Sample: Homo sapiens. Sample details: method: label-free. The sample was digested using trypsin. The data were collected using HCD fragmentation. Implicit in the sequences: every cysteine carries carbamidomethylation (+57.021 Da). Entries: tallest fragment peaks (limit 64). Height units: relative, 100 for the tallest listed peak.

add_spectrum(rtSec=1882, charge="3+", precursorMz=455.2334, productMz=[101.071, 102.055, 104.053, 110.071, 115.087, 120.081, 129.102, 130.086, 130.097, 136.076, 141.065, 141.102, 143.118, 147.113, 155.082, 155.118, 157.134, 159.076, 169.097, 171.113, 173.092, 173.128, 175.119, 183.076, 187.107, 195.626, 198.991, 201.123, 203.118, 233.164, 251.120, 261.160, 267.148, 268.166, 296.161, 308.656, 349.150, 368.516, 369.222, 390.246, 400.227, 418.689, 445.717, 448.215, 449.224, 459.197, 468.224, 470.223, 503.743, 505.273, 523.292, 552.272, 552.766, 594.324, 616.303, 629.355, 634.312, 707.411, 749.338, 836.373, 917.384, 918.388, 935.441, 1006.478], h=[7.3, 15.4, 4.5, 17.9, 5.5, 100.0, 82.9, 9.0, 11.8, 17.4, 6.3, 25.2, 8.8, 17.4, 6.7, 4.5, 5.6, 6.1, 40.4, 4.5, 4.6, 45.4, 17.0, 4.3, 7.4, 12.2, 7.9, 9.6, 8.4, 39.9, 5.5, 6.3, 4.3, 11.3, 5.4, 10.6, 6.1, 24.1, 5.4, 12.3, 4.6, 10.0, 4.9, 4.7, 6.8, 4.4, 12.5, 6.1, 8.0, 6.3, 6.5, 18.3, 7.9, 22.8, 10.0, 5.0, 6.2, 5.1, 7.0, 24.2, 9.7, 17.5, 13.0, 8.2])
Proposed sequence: FLPAVSDEN[Deamidated]SKR (prob. 99%)
Modified residues: deamidation on N9
Molecular formula: C59H94N16O21
Monoisotopic mass: 1362.6779 Da
Mass error: +0.3 ppm
Species: Homo sapiens
Neutral mass: 1362.678 Da
Order taken from the database: F1-L2, S10-K11
What each peak is: y1 (175.12), y3 (390.25), y3++ (195.63), y4 (505.27), y5 (634.31), y6 (749.34), y7 (836.37), y7++ (418.69), y8 (935.44), y8++ (468.22), y9 (1006.48), y9++ (503.74), y10++ (552.27), y10+++ (368.52), b2 (261.16), y5-H2O (616.30), y5-H2O++ (308.66), a2 (233.16), parent-H2O+++ (449.22), int(PAV) (268.17), int(PAVSD) (470.22), immonium E (102.06), immonium F (120.08)